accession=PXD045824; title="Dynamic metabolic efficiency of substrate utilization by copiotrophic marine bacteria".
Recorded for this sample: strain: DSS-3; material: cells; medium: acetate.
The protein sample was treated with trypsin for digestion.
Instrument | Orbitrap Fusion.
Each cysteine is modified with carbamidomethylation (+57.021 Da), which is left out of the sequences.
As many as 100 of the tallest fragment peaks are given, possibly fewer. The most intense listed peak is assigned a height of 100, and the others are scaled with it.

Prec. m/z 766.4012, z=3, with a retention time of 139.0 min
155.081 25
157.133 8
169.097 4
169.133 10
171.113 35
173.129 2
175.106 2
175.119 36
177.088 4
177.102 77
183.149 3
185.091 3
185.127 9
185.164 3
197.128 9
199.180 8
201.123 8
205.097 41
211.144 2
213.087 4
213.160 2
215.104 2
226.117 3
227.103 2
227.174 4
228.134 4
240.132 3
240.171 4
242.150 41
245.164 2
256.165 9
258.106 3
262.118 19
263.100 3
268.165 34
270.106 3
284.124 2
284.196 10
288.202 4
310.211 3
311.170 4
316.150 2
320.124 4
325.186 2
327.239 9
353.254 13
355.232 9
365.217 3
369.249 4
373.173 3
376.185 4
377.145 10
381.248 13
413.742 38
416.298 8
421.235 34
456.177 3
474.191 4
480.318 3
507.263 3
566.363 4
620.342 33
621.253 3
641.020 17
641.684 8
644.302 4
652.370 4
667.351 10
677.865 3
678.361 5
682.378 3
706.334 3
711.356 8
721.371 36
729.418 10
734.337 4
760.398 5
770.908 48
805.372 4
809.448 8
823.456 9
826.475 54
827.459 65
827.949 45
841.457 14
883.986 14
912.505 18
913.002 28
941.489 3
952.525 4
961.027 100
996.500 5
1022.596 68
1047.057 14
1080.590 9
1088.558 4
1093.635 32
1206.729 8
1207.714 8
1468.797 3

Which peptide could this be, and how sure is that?
GFGDPGLLVSDLLGDLPARNDR
Confidence in the match: very high
Also possible: -

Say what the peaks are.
{"175.119": "y1+", "841.457": "y7+", "421.235": "y7++", "507.263": "y9++", "620.342": "y11++", "677.865": "y12++", "721.371": "y13++", "770.908": "y14++", "827.459": "y15++", "883.986": "y16++", "912.505": "y17++", "961.027": "y18++", "1047.057": "y20++", "205.097": "b2+", "262.118": "b3+", "377.145": "b4+", "474.191": "b5+", "644.302": "b7+", "711.356": "y6-NH3+", "823.456": "y7-H2O+", "952.525": "y18-NH3++", "177.102": "a2+", "760.398": "precursor-H2O+++", "155.081": "int. PG", "169.097": "int. PA", "183.149": "int. LP-CO", "185.091": "int. DP-CO", "185.164": "int. LV-CO", "199.180": "int. LL-CO", "211.144": "int. LP", "213.087": "int. DP", "213.160": "int. LV", "227.174": "int. LL", "268.165": "int. PGL", "270.106": "int. GDP", "284.196": "int. GLL", "316.150": "int. SDL", "320.124": "int. FGD", "381.248": "int. PGLL", "480.318": "int. PGLLV", "678.361": "y12++ 13C", "913.002": "y17++ 13C"}
Probable second peptide in the scan: VAALLSGDVDFIAPVPPTDLKR/3 at m/z 765.43, with b2+ 171.113, b3+ 242.150, b4+ 355.232, y3+ 416.298, y7+ 826.475, b10+ 941.489, y9+ 1022.596, b11+ 1088.558, y10+ 1093.635, b15+ 1468.797